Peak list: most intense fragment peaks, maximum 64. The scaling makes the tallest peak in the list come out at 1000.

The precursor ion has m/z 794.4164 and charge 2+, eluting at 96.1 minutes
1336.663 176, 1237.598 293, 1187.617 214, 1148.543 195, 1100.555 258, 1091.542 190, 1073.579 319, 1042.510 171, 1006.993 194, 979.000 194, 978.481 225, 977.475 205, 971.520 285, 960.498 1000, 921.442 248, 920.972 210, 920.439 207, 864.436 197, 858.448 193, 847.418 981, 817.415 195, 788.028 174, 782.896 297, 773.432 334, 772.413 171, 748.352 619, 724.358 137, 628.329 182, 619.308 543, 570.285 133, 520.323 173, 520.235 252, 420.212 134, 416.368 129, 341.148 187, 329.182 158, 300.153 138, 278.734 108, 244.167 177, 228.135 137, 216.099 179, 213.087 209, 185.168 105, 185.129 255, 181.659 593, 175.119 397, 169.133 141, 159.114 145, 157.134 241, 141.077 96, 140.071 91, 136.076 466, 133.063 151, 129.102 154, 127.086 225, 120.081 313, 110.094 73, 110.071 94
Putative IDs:
#1 LADTNLLVEVTEDR	very high
PTMs: none; Elemental formula: C67H114N18O26; Calculated monoisotopic mass: 1586.8152 Da; Intensity explained: 37%; Cleavages seen: 10 of 13; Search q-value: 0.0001; Protein match: Urease subunit alpha (ureC, P9WFF1); Measured neutral mass: 1586.818 Da; Stretches of unproven order: L1-A2, T11-D13
Peak annotations:
* 157.134 = a2
* 175.119 = y1
* 185.129 = b2
* 300.153 = b3
* 329.182 = internal TNL
* 520.235 = y4
* 619.308 = y5
* 628.329 = b6
* 748.352 = y6
* 847.418 = y7
* 960.498 = y8
* 1073.579 = y9
* 1187.617 = y10
Looks chimeric with: LAAQGEVGPGGGPAGDLYVEVHEQAHDVFVR/4 at m/z 794.40, with y4 520.323, b6 570.285, y6 772.413, b13 1091.542, y10 1237.598

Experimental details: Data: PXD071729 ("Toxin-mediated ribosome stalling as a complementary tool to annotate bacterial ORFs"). The sample was taken from Mycobacterium tuberculosis H37Rv. Cleaved with trypsin. Run on Orbitrap Eclipse.